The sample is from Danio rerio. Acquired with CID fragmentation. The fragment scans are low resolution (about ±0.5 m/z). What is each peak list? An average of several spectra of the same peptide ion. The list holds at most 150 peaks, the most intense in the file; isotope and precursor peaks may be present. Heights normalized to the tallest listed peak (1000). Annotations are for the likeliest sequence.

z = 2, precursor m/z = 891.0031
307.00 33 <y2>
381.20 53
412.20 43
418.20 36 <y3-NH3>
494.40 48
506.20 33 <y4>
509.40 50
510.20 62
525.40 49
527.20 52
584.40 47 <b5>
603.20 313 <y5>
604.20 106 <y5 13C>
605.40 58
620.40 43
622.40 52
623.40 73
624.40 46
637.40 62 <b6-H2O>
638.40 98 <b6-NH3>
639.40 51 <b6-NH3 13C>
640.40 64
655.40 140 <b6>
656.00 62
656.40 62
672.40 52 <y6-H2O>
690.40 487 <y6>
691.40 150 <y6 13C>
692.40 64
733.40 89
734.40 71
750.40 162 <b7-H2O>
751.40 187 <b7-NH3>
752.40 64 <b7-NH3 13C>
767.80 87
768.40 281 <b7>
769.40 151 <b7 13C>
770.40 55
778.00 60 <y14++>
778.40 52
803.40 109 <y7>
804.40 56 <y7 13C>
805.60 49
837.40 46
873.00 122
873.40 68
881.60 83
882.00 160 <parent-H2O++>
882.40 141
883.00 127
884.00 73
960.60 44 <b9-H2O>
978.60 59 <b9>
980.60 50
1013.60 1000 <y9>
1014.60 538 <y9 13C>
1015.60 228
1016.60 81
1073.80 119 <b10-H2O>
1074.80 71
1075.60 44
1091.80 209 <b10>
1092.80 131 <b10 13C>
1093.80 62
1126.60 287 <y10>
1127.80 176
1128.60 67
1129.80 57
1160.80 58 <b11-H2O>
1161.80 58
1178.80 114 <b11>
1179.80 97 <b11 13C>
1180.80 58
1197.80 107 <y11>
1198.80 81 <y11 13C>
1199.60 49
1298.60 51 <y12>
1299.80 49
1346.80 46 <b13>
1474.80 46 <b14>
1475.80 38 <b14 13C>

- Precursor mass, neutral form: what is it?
  The expression (m/z − 1.00728) × 2 evaluates to 1779.992 Da.

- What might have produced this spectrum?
  ILQQTALPLLSPAQC[Carbamidomethyl]K, high

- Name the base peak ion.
  At m/z 1013.60 the ion is y9, which denotes the last 9 residues (PLLSPAQCK), charge 1+.